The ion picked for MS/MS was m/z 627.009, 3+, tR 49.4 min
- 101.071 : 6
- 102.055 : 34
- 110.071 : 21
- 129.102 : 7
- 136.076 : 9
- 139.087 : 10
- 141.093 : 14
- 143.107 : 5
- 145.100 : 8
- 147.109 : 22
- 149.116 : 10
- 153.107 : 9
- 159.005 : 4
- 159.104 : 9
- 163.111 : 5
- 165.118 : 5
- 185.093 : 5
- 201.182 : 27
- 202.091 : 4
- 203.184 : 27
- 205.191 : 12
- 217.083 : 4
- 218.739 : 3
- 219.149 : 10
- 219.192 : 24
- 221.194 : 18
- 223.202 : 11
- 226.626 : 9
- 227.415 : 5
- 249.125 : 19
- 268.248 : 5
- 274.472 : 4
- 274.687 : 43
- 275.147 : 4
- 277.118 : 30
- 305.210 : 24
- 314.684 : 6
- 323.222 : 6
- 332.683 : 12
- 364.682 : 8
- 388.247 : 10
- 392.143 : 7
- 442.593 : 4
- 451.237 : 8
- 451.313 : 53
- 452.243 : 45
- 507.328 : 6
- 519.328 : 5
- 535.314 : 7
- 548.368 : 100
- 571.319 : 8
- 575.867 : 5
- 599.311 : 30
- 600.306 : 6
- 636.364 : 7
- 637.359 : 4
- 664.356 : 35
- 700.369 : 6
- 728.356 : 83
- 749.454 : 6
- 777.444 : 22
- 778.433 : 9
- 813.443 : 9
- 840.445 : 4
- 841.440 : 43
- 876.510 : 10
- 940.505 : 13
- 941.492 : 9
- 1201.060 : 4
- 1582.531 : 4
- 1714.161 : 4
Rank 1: [iTRAQ8plex]-M[Oxidation]FEIVFEDPK[iTRAQ8plex], almost certain, 99%
PTMs: an iTRAQ 8-plex tag on the N-terminus, oxidation on M1 and an iTRAQ 8-plex tag on K10; Formula: C73[13C]14H135N17[15N]2O24S; Matched intensity: 54%; Bonds covered: 7 of 9; Protein: Bifunctional glutamate/proline--tRNA ligase (EPRS1, A0A452FIH7); Residues the ladder does not order: F6-D8
What each peak is: 451.313 (y1+) | 548.368 (y2+) | 274.687 (y2++) | 452.243 (b1+) | 599.311 (b2+) | 728.356 (b3+) | 841.440 (b4+) | 940.505 (b5+) | 535.314 (b2-CH4SO+) | 664.356 (b3-CH4SO+) | 777.444 (b4-CH4SO+) | 876.510 (b5-CH4SO+) | 571.319 (a2+) | 700.369 (a3+) | 813.443 (a4+) | 392.143 (int(FED)) | 102.055 (imm E) | 305.210 (tag ion)

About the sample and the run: The sample material stems from Capra hircus. Sample conditions: strain: Anhui white goat; material: ovary; itraq mix: prepubertal and pubertal ovaries. Protease used: trypsin. The peptides were measured on Q Exactive HF.